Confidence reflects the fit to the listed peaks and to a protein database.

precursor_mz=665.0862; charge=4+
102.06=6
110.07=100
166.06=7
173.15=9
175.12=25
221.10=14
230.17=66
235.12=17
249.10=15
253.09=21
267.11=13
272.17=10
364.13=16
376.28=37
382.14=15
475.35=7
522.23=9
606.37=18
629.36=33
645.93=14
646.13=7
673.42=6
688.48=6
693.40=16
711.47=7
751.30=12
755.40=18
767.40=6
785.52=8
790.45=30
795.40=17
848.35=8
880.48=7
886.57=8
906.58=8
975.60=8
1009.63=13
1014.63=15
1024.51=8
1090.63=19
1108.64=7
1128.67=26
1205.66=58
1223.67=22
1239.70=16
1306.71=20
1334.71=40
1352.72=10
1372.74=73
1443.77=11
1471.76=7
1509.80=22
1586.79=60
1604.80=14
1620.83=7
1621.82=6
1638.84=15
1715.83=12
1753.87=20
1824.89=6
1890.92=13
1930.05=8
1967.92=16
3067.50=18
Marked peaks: 376.28 (y1) | 606.37 (y3) | 693.40 (y4) | 790.45 (y5) | 751.30 (b8) | 848.35 (b9) | 267.11 (b6-H2O++) | 102.06 (E immonium) | 110.07 (H immonium) | 230.17 (tag ion)
Peptide call: GGDPHSEAPFAK[+229.1629]SDNQPSTEK[+229.1629]
Probability: 90%
Chemical formula: C108[13C]8H179N29[15N]2O40; Explained intensity: 26%; Bonds covered: 6 of 20; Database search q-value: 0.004; Species: Homo sapiens; Observed mass: 2656.316 Da; Order not fixed by the main ion series: G1-A8, F10-Q16, T19-E20

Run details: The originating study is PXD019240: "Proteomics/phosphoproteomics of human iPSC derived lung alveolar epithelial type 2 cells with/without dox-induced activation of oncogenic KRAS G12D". The sample analysed here came from Homo sapiens. Sample details: strain: iPSC line with NKX2-1 GFP and SFTPC tdTomato reporters; material: iPSC-derived alveolar epithelial type 2 cells; genotype: doxycycline-inducible KRAS G12D in AAVS1; extract: whole proteome; tmt mix: doxycycline vs vehicle. Proteins were proteolysed with trypsin. Run on Q Exactive HF-X. The peak lists were processed by MaxQuant, which moves fragments of known charge to their 1+ m/z.